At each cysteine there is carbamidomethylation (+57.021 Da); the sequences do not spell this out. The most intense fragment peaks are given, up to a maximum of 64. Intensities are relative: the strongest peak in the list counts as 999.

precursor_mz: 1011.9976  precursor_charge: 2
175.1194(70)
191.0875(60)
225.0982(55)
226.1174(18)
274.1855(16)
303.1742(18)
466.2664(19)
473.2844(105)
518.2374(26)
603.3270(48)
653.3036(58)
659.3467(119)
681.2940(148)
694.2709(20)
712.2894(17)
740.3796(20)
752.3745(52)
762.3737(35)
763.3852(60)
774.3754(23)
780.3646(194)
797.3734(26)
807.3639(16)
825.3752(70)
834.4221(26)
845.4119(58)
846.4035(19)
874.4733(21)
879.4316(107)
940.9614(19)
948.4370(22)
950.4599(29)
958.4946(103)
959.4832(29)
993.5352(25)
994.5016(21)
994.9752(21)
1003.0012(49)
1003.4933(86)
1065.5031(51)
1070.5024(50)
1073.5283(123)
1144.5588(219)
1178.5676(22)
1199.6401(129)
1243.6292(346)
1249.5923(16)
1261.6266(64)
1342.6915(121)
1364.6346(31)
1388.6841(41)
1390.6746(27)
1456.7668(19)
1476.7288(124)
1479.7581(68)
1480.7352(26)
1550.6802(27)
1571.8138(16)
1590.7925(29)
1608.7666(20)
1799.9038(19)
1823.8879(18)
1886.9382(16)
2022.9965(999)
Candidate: AAGGSAEHVVADLADADAVQR
How sure: 99%
Next best: -
PTMs: none | Elemental formula: C83H135N27O32 | Calculated monoisotopic mass: 2021.9766 Da | Precursor error: +2.0 ppm | Explained intensity: 50% | Source protein: Levodione reductase (lvr1, A0ABY3YVI5) | Protein positions: 101-121 | Measured neutral mass: 2021.981 Da | Residues whose order the peaks leave open: G4-A6, A16-D17, A18-V19
Ions assigned: 175.1194: y1, 303.1742: y2, 473.2844: y4, 659.3467: y6, 774.3754: y7, 845.4119: y8, 958.4946: y9, 1073.5283: y10, 1144.5588: y11, 1243.6292: y12, 1342.6915: y13, 1479.7581: y14, 740.3796: y14^2, 1608.7666: y15, 1823.8879: y18, 940.9614: y19^2, 681.2940: b8, 780.3646: b9, 879.4316: b10, 950.4599: b11, 1065.5031: b12, 1178.5676: b13, 1364.6346: b15, 1550.6802: b17, 1590.7925: y15-18, 653.3036: a8, 1003.0012: parent-18^2, 1003.4933: parent-17^2

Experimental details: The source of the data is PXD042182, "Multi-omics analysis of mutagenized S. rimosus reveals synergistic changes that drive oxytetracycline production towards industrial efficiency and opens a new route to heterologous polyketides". The material is from Streptomyces rimosus subsp. rimosus. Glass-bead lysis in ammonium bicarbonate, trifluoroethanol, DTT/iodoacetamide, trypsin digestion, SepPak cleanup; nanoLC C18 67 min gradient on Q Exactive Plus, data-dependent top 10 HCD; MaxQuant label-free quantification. Digestion of the proteins employed trypsin. The software merged each recognised isotope cluster into one peak at charge 1.